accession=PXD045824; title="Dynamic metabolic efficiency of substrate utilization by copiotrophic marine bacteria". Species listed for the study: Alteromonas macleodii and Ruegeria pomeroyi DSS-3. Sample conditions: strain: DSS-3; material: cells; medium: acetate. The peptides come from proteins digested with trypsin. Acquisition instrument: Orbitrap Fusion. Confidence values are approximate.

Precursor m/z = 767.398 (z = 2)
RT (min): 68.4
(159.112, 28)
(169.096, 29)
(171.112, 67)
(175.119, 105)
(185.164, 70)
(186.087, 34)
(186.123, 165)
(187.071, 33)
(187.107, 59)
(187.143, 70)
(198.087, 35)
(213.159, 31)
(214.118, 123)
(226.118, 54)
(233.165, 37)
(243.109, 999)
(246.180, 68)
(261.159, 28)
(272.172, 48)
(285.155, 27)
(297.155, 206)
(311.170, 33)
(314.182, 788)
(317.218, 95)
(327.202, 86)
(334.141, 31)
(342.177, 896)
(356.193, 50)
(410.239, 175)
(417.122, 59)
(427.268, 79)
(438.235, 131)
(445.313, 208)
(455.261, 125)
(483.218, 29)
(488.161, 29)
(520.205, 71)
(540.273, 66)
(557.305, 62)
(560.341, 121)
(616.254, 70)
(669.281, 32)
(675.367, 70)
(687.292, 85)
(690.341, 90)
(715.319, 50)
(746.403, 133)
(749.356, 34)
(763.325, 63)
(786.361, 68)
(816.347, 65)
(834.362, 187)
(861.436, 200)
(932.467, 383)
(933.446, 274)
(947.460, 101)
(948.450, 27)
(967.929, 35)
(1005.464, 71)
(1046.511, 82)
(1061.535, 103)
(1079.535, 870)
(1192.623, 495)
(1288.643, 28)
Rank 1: GANVIFADADDKAVK
Confidence in the match: 0.99
Modified residues: none
Molecular formula: C67H108N18O23
Calculated monoisotopic mass: 1532.7835 Da
Bond coverage: 11 of 14
Neutral mass: 1532.781 Da
Identified fragments: {"246.18": "y2", "317.22": "y3", "445.31": "y4", "560.34": "y5", "675.37": "y6", "746.40": "y7", "861.44": "y8", "932.47": "y9", "1079.54": "y10", "540.27": "y10^2", "1192.62": "y11", "243.11": "b3", "342.18": "b4", "455.26": "b5", "1061.54": "y10-H2O", "438.24": "b5-NH3", "314.18": "a4", "427.27": "a5", "171.11": "AV internal", "185.16": "VI-CO internal", "186.09": "AN internal", "186.12": "NV-CO internal", "187.07": "AD internal", "213.16": "VI internal", "214.12": "NV internal", "233.17": "IF-CO internal", "261.16": "IF internal", "285.16": "ANV internal", "327.20": "NVI internal", "334.14": "FAD internal", "417.12": "DADD internal"}